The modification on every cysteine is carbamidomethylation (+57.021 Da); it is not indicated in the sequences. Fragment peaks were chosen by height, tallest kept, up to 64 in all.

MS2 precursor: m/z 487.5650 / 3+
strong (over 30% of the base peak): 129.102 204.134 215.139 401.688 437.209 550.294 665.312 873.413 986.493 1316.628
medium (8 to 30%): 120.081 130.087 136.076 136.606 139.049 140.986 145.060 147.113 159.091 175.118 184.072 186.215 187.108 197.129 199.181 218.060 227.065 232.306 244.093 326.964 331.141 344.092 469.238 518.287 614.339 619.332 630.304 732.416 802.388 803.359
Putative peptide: GSGCILAHCMGLGK - 99%
PTMs: only the fixed ones | Formula: C59H101N19O18S3 | Theoretical neutral mass: 1459.6734 Da | Precursor mass error: -0.2 ppm | Bonds covered: 9 of 13 | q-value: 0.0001 | Measured neutral mass: 1459.673 Da | Residues the ladder does not order: G1-S2, C9-L12
Fragment ions: 147.113: y1, 204.134: y2, 665.312: y6, 401.688: y7^2, 873.413: y8, 437.209: y8^2, 986.493: y9, 550.294: y10^2, 630.304: y11^2, 1316.628: y12, 145.060: b2, 129.102: y1-H2O, 130.087: y1-NH3, 187.108: y2-NH3, 184.072: b3-H2O, 218.060: internal GC, 331.141: internal GCI

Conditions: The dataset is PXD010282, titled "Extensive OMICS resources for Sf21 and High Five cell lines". Species listed for the study: Spodoptera frugiperda and Trichoplusia ni. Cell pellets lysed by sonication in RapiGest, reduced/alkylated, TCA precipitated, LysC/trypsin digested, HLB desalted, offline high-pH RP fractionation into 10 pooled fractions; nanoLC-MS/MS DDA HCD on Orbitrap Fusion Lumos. The sample was digested using trypsin. Peaks come from MaxQuant's processed lists, in which most multiply charged fragments are given as 1+.